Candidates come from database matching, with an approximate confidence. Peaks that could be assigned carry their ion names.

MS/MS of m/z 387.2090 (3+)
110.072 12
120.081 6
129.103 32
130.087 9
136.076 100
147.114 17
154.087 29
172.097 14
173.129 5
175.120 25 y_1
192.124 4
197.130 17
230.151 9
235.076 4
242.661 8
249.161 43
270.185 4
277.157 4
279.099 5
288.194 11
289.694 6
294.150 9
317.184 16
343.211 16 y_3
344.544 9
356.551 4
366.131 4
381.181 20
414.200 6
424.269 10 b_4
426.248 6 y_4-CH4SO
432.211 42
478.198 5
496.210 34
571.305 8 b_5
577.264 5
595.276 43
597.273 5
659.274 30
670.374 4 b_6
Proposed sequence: RPVAM(ox)VM(ox)PAR
Reliability: good, 90%
Chemical formula: C48H86N16O13S2
Theoretical neutral mass: 1158.6002 Da
Mass error: +4.3 ppm
Cleavages seen: 5 of 9
Organism: Homo sapiens

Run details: Source organism: Homo sapiens. Digest: trypsin. Which instrument? Q Exactive HF.